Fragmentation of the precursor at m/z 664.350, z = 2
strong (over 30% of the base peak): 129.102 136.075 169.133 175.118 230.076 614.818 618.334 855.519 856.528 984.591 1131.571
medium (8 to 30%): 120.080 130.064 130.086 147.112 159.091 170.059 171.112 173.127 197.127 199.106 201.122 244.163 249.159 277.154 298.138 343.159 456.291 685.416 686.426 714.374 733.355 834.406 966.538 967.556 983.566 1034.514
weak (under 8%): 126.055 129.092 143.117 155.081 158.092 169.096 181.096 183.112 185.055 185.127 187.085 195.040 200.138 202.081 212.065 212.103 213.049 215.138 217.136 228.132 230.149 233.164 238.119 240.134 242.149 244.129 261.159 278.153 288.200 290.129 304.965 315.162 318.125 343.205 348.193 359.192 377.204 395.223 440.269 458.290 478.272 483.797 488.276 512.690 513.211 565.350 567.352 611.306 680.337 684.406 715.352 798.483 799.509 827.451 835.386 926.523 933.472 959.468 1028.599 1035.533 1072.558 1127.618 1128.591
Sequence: VPPTVTN(+0.98)AVSWR, almost certain, 99%
Modified residues: deamidation on N7
Chemical formula: C60H94N16O18
Calculated mass: 1326.6932 Da
Source protein: AP-1 complex subunit mu-2 (Ap1m2, Q9WVP1)
Species: Mus musculus
Measured neutral mass: 1326.685 Da
Annotated peaks: 175.118 = y1 +R; 618.334 = y5; 733.355 = y6 +N(+0.98); 834.406 = y7 +T; 933.472 = y8 +V; 1034.514 = y9 +T; 1131.571 = y10 +P; 614.818 = y11^2 +P; 197.127 = b2 +VP; 395.223 = b4 +PT; 158.092 = y1-NH3; 715.352 = y6-H2O; 169.133 = a2; 159.091 = imm. W

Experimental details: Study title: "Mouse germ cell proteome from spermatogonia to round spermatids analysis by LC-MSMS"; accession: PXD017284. The biological material was derived from Mus musculus. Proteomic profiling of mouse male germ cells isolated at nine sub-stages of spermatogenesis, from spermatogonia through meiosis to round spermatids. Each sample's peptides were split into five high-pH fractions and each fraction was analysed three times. Conditions of this sample: material: male germ cells; fraction: fraction 3. Digestion: trypsin. Precursors were fragmented using HCD; instrument: Q Exactive HF.